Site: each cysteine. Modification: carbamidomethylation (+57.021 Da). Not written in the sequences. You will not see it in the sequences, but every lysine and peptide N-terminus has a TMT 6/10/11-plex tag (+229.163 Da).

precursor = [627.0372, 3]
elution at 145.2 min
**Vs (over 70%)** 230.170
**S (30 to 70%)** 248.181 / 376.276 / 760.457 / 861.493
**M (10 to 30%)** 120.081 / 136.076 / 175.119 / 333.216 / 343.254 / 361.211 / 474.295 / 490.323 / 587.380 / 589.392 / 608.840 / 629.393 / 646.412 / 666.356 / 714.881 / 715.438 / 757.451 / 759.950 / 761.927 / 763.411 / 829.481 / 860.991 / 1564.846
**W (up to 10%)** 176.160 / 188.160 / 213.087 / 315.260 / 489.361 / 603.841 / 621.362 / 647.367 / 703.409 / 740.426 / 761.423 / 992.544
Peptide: MLLQNYLQNRK 99%
Mods: only the fixed ones
Formula: C78[13C]8H145N21[15N]2O21S
Intensity explained: 48%
Cleavages seen: 7 of 10
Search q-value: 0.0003
Source protein: Inositol 1,4,5-trisphosphate-gated calcium channel ITPR3 (ITPR3, Q14573)
Location: 1689-1699
Taxon: Homo sapiens
Order taken from the database: L7-R10
Explained peaks: 136.076 (imm Y); 230.170 (cleaved tag); 333.216 (a1); 361.211 (b1); 376.276 (y1); 474.295 (b2); 587.380 (b3); 621.362 (parent-NH3 3+); 629.393 (y3-NH3); 703.409 (y9 2+); 715.438 (b4); 757.451 (y4-NH3); 759.950 (y10 2+); 829.481 (b5); 992.544 (b6)

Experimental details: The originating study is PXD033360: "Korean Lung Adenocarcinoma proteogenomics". The material is from Homo sapiens. Protein cleavage by trypsin. The peptide ions were fragmented by HCD; the mass spectrometer was Q Exactive.